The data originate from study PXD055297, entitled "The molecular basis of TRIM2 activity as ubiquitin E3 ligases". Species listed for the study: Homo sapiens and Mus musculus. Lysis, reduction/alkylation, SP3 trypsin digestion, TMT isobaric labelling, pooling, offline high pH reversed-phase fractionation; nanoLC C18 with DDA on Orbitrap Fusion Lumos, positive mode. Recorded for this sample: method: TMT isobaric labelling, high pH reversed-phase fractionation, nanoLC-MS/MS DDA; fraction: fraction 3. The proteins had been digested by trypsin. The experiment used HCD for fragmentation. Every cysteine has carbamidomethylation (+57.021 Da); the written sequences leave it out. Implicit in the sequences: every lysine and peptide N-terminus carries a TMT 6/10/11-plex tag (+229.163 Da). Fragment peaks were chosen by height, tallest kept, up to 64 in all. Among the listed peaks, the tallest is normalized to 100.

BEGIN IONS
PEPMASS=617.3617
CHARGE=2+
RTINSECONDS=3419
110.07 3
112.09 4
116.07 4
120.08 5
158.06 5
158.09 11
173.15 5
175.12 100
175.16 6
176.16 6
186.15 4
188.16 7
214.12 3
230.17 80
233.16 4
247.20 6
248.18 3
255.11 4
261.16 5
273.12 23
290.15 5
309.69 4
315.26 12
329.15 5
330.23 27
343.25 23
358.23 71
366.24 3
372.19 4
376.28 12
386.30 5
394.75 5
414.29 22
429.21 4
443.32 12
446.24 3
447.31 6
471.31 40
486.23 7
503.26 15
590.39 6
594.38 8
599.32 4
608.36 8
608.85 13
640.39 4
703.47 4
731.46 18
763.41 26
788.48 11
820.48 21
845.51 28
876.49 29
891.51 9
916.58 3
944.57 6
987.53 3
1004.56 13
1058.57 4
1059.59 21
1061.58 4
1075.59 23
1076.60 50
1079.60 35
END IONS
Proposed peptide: QIFLGGVDR
Reliability: leaning, 65%
Other contenders: QLFLGGVDR, doubtful, 35%
Peak identities (first sequence): {"immonium R-NH3": 112.09, "immonium F": 120.08, "y1-NH3": 158.09, "y1": 175.12, "int GGV": 214.12, "intact tag": 230.17, "int IF-CO": 233.16, "int IF": 261.16, "y2-NH3": 273.12, "y2": 290.15, "int GGVD": 329.15, "a1": 330.23, "b1": 358.23, "y3-NH3": 372.19, "y4-NH3": 429.21, "a2": 443.32, "y4": 446.24, "b2": 471.31, "y5-NH3": 486.23, "y5": 503.26, "a3": 590.39, "y6-NH3": 599.32, "p-H2O++": 608.36, "p-NH3++": 608.85, "a4": 703.47, "b4": 731.46, "y7": 763.41, "b5": 788.48, "b6": 845.51, "y8": 876.49, "a7": 916.58, "b7": 944.57, "b8": 1059.59}
Likely also present: LAPEFAK, charge 2, m/z 617.38; its peaks: y1 376.28, b2 414.29, y2 447.31, y3 594.38, b4 640.39, y5 820.48, y6 891.51